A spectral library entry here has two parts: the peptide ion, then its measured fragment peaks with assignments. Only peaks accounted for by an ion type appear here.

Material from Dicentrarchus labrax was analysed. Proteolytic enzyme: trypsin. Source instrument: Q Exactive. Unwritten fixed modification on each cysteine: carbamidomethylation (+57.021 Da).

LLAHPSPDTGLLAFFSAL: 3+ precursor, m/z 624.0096
    131.081/117 [int(TG-CO)]
    132.102/724 [y1]
    159.076/216 [int(TG)]
    185.092/42 [int(PS)]
    185.129/74 [y2-H2O]
    191.118/126 [int(AF-CO)]
    199.181/131 [a2]
    203.139/361 [y2]
    209.104/70 [int(AH)]
    217.097/179 [int(FS-H2O)]
    219.113/144 [int(AF)]
    227.175/62 [b2]
    235.108/104 [int(FS)]
    267.149/100 [int(FF-CO)]
    272.160/39 [y3-H2O]
    290.171/44 [y3]
    295.144/45 [int(FF)]
    332.198/40 [int(LAF)]
    364.166/256 [int(FFS-H2O)]
    382.176/64 [int(FFS)]
    397.171/40 [int(PSPD)]
    407.277/105 [a4]
    435.272/158 [b4]
    486.251/66 [b10-H2O++]
    495.258/145 [b10++]
    542.794/61 [b11-H2O++]
    551.799/260 [b11++]
    599.333/39 [b12-H2O++]
    608.342/92 [b12++]
    619.358/106 [b6]
    831.434/136 [b8]
    932.484/42 [b9]
    961.515/58 [a10]
    971.498/142 [b10-H2O]
    989.506/914 [b10]
    1074.592/83 [a11]
    1084.579/116 [b11-H2O]
    1102.590/999 [b11]
    1187.676/39 [a12]
    1215.678/134 [b12]
    1258.720/40 [a13]
    1268.698/39 [b13-H2O]
    1286.713/308 [b13]
    1433.770/37 [b14]
Est. probability: 0.99

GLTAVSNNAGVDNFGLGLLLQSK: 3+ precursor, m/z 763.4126
    171.113/289 [b2]
    173.092/107 [y3-NH3++]
    199.180/62 [int(LL-CO)]
    202.082/92 [int(SN)]
    216.134/47 [y2-H2O]
    227.175/67 [int(LL)]
    228.134/145 [int(AGV)]
    230.077/87 [int(DN)]
    234.144/295 [y2]
    242.150/87 [int(LQ)]
    254.150/382 [b3-H2O]
    272.160/245 [b3]
    284.196/203 [int(LGL)]
    311.171/127 [int(LQS-H2O)]
    316.125/61 [int(SNN)]
    325.187/369 [b4-H2O]
    329.181/112 [int(LQS)]
    341.218/54 [int(GLGL)]
    343.197/228 [b4]
    344.192/192 [y3-H2O]
    345.177/200 [y3-NH3]
    355.233/43 [int(LLQ)]
    362.203/259 [y3]
    387.162/80 [int(SNNA)]
    397.282/84 [int(LGLL)]
    414.271/95 [a5]
    424.255/125 [b5-H2O]
    442.265/157 [b5]
    475.287/472 [y4]
    588.371/403 [y5]
    701.454/183 [y6]
    758.476/999 [y7]
    811.397/52 [b9-NH3]
    828.422/56 [b9]
    867.430/49 [b10-H2O]
    868.420/53 [b10-NH3]
    871.560/179 [y8]
    928.581/721 [y9]
    1075.649/122 [y10]
    1189.693/75 [y11]
    1213.579/48 [b13]
    1287.701/45 [y12-NH3]
    1304.721/142 [y12]
    1460.807/79 [y14]
Est. probability: 0.99